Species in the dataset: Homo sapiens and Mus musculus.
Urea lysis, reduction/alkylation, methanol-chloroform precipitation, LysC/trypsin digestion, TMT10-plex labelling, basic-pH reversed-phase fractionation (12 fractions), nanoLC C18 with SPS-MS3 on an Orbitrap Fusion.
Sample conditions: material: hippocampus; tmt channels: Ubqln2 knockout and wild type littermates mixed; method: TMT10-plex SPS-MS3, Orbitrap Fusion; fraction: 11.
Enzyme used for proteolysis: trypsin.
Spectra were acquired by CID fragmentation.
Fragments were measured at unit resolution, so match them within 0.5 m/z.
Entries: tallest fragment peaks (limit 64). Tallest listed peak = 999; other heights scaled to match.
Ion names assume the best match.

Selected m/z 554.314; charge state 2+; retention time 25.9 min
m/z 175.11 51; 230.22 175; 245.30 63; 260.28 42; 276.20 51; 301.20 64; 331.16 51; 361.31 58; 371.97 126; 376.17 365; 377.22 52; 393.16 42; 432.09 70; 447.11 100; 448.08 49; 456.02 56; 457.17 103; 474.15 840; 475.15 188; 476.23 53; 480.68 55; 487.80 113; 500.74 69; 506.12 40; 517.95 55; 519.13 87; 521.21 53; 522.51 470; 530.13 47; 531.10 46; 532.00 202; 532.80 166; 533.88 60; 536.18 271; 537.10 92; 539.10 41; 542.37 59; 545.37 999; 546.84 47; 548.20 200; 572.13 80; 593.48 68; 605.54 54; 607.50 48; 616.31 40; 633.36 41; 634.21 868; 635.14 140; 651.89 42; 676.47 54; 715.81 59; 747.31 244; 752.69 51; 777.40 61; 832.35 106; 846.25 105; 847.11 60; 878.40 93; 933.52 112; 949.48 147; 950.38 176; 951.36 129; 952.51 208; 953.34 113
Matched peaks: 175.11 y1; 361.31 y3; 474.15 y4; 777.40 y7; 331.16 b1; 432.09 b2; 519.13 b3; 634.21 b4; 747.31 b5; 846.25 b6; 933.52 b7; 457.17 y4-NH3; 572.13 y5-NH3; 616.31 b4-H2O; 545.37 p-H2O^2; 475.15 y4+i; 635.14 b4+i; 847.11 b6+i
Top candidate: [TMT6plex]-TTSDLVSR, probability 0.99
Chemical formula: C43[13C]4H83N12[15N]O17 | Explained intensity: 47% | Backbone bonds with an ion: 7 of 7 | Measured neutral mass: 1106.613 Da | Order not shown by the fragments: none